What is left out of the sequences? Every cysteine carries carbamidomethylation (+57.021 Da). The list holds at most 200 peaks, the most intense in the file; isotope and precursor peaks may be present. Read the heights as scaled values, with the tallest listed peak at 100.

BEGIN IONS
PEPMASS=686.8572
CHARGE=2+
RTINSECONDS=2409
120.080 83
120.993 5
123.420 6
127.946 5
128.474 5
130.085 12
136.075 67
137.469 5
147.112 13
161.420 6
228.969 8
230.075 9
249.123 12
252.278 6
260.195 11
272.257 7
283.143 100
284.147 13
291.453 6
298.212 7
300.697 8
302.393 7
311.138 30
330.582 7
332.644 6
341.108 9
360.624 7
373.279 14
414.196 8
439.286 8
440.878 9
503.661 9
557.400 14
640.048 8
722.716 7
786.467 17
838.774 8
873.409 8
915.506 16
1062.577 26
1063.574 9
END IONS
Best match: FYFENDALLIK, near certain
Precursor mass error: -5.5 ppm; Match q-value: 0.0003; Protein match: DUF937 domain-containing protein (Fjoh_1383, A5FK51); Protein positions: 26-36; Measured neutral mass: 1371.700 Da; Stretches of unproven order: F1-Y2, N5-D6, A7-L8
Peak annotations:
m/z 120.080: immonium F
m/z 130.085: y1-NH3
m/z 136.075: immonium Y
m/z 147.112: y1
m/z 230.075: internal-ND
m/z 260.195: y2
m/z 283.143: a2
m/z 284.147: a2 M+1
m/z 298.212: internal-ALL
m/z 311.138: b2
m/z 373.279: y3
m/z 414.196: internal-NDAL
m/z 557.400: y5
m/z 786.467: y7
m/z 915.506: y8
m/z 1062.577: y9
m/z 1063.574: y9 M+1

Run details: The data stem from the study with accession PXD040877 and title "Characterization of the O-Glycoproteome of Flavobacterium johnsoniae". Species sampled: Flavobacterium johnsoniae UW101. Sample details: strain: UW101; material: soluble fraction; extract: SDS-PAGE gel bands, trypsin digest. Digestion: trypsin. For these measurements the instrument was Orbitrap Fusion Lumos.